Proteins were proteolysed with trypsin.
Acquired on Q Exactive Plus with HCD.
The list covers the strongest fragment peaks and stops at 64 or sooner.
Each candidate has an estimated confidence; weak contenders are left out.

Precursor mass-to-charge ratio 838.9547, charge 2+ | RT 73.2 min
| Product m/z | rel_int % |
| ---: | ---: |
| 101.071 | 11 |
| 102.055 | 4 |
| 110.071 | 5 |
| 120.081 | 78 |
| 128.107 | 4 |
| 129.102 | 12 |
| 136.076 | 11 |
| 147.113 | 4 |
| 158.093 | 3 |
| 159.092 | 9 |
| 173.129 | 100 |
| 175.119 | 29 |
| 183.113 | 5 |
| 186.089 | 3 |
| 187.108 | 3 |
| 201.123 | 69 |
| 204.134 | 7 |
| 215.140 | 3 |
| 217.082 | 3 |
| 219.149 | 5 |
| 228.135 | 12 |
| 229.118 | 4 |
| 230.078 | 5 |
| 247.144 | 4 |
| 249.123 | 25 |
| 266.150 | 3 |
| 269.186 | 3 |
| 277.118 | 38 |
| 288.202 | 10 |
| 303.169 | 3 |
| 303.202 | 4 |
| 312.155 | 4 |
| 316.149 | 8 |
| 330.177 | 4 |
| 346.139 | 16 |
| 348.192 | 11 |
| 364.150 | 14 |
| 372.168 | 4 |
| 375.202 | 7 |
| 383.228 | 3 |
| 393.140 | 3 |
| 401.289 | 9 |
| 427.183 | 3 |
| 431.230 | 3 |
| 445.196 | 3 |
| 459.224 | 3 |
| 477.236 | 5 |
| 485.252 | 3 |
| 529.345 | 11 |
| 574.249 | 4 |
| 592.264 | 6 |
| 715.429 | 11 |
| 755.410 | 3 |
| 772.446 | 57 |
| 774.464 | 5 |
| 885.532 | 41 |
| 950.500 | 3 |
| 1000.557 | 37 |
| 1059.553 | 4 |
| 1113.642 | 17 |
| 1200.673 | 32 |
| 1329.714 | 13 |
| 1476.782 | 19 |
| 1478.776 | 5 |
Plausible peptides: {"TVFESLDIGWQLLR": "99%"}
Calculated monoisotopic mass: 1675.8934 Da; Order taken from the database: T1-V2
Ions assigned: Imm-Q (101.071) | Imm-E (102.055) | Imm-F (120.081) | y1-NH3 (158.093) | Imm-W (159.092) | a2 (173.129) | y1 (175.119) | b2-H2O (183.113) | b2 (201.123) | internal-ES (217.082) | internal-VF-CO (219.149) | internal-LD (229.118) | internal-VF (247.144) | internal-FE-CO (249.123) | internal-FE (277.118) | y2 (288.202) | internal-SLD (316.149) | b3-H2O (330.177) | internal-FES-H2O (346.139) | b3 (348.192) | internal-FES (364.150) | internal-GWQ (372.168) | y3 (401.289) | internal-ESLD (445.196) | b4-H2O (459.224) | b4 (477.236) | internal-IGWQ (485.252) | y4 (529.345) | y5 (715.429) | y6 (772.446) | y7 (885.532) | y8 (1000.557) | y9 (1113.642) | y10 (1200.673) | y11 (1329.714) | y12 (1476.782)